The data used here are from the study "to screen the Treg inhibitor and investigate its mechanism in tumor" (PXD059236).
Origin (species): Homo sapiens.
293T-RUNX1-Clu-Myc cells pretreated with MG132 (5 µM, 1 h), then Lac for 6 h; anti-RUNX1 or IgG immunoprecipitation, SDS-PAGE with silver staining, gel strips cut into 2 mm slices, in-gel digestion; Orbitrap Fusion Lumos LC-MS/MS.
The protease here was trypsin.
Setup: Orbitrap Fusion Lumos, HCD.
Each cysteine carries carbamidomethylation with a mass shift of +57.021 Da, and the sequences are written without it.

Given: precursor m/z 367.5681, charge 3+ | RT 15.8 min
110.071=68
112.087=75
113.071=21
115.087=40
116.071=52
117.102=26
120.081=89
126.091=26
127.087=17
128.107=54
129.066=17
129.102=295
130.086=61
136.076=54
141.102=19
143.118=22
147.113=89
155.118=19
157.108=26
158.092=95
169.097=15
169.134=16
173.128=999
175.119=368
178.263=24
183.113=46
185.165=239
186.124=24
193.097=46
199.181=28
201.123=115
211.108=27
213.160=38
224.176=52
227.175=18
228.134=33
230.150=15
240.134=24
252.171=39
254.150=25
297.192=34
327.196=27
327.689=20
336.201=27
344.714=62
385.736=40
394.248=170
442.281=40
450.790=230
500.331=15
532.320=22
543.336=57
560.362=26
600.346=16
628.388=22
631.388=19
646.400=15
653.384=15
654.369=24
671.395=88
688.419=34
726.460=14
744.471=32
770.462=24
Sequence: SLLVQTKRR (0.99)
Molecular formula: C47H89N17O13
Error: -0.1 ppm
Bond coverage: 5 of 8
Protein match: Large ribosomal subunit protein uL3 (RPL3, P39023)
Position in protein: 350-358
Organism: Homo sapiens
Measured neutral mass: 1099.682 Da
Labelled peaks: 175.119 (y1), 560.362 (y4), 688.419 (y5), 344.714 (y5^2), 394.248 (y6^2), 450.790 (y7^2), 201.123 (b2), 157.108 (y1-H2O), 158.092 (y1-NH3), 543.336 (y4-NH3), 671.395 (y5-NH3), 336.201 (y5-NH3^2), 183.113 (b2-H2O), 173.128 (a2), 185.165 (internal-LV-CO), 199.181 (internal-LL-CO), 213.160 (internal-LV), 227.175 (internal-LL), 228.134 (internal-VQ), 230.150 (internal-TK), 112.087 (immonium R-NH3)